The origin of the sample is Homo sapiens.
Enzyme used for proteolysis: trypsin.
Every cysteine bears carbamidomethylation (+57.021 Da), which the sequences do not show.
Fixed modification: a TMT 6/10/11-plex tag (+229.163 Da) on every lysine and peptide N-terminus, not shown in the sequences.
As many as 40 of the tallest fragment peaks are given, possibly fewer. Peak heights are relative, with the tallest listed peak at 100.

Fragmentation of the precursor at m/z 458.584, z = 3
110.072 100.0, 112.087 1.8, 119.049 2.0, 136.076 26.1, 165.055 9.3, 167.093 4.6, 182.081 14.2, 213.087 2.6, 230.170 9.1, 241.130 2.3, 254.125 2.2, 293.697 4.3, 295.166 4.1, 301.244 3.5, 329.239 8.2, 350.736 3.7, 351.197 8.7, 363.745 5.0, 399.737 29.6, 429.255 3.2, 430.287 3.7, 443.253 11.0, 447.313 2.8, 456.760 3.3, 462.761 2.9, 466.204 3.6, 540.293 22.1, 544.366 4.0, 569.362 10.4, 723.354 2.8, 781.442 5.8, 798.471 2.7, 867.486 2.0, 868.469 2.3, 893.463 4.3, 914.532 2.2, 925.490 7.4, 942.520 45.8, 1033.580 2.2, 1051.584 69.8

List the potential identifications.
VTRPDSGHLY (99%)

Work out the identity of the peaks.
182.081 is y1 | 295.166 is y2 | 329.239 is b1 | 430.287 is b2 | 293.697 is b3++ | 798.471 is b5 | 399.737 is b5++ | 443.253 is b6++ | 942.520 is b7 | 540.293 is b8++ | 569.362 is b3-NH3 | 781.442 is b5-NH3 | 867.486 is b6-H2O | 868.469 is b6-NH3 | 925.490 is b7-NH3 | 462.761 is b7-H2O++ | 301.244 is a1 | 914.532 is a7 | 213.087 is internal PD | 110.072 is immonium H | 112.087 is immonium R-NH3 | 136.076 is immonium Y | 230.170 is tag ion

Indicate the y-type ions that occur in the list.
y1 and y2.

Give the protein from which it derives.
Ribosomal protein S6 kinase alpha-1 (RPS6KA1, Q15418), residues 82 to 91.